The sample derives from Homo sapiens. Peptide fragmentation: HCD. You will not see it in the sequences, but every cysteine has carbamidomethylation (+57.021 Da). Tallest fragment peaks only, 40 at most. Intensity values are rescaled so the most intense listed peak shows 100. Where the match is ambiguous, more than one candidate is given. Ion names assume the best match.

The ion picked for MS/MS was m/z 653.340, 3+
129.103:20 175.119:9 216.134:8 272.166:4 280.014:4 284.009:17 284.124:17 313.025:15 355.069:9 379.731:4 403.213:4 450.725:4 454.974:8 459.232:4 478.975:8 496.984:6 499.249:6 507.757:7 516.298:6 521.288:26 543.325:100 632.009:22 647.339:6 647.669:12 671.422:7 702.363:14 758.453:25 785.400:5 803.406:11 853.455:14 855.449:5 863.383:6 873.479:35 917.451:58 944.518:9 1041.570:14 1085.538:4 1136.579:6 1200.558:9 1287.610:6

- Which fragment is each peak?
  175.119 -> y1 +R, 543.325 -> y5, 272.166 -> y5 2+, 671.422 -> y6 +K, 758.453 -> y7 +S, 379.731 -> y7 2+, 873.479 -> y8 +D, 944.518 -> y9 +A, 1041.570 -> y10 +P, 521.288 -> y10 2+, 403.213 -> b3 +RVM[Oxidation], 516.298 -> b4 +L, 702.363 -> b6 +GE, 803.406 -> b7 +T, 917.451 -> b8 +N, 459.232 -> b8 2+, 507.757 -> b9 2+ +P, 1085.538 -> b10 +A, 1200.558 -> b11 +D, 1287.610 -> b12 +S, 853.455 -> b8-CH4SO, 499.249 -> b9-NH3 2+, 632.009 -> prec-CH4SO 3+, 647.339 -> prec-H2O 3+, 647.669 -> prec-NH3 3+, 216.134 -> internal SK, 284.124 -> internal PAD

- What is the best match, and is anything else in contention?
  RVM[Oxidation]LGETNPADSKPGTIR, very strong, 99%